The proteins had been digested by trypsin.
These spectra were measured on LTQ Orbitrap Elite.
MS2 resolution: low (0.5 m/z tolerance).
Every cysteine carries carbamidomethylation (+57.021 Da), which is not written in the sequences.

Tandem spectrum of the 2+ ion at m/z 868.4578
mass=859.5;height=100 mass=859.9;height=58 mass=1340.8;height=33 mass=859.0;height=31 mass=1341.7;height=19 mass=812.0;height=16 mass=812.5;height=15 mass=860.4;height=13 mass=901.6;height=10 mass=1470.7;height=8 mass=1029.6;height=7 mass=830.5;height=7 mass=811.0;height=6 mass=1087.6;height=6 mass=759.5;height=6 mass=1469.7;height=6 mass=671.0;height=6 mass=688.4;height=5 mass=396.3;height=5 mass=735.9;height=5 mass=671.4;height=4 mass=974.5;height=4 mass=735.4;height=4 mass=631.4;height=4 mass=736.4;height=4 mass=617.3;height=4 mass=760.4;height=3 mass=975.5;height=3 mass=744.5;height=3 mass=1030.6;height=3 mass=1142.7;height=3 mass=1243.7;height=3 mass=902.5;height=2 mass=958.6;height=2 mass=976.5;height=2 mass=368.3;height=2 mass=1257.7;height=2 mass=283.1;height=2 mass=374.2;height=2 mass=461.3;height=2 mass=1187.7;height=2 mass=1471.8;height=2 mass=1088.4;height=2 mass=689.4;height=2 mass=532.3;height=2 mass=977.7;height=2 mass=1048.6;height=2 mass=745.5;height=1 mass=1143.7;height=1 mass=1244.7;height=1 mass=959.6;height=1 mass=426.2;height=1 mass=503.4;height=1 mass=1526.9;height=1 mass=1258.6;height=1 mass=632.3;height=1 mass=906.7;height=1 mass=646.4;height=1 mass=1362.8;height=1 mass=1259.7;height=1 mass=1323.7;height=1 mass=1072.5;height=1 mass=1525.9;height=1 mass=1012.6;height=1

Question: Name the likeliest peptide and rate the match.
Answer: IPGQPTLQAAAANEGAAR
Conf.: 99%

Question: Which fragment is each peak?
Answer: 503.4 y(5) | 617.3 y(6) | 688.4 y(7) | 759.5 y(8) | 830.5 y(9) | 901.6 y(10) | 1029.6 y(11) | 1142.7 y(12) | 1243.7 y(13) | 1340.8 y(14) | 671.0 y(14) 2+ | 812.0 y(17) 2+ | 396.3 b(4) | 1048.6 b(11) | 1362.8 b(14) | 671.4 y(7)-NH3 | 859.5 prec-H2O 2+ | 760.4 y(8) 13C | 902.5 y(10) 13C | 1143.7 y(12) 13C | 1244.7 y(13) 13C | 1341.7 y(14) 13C

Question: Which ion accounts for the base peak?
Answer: The signal at m/z 859.5 corresponds to prec-H2O 2+, namely the whole peptide after loss of water.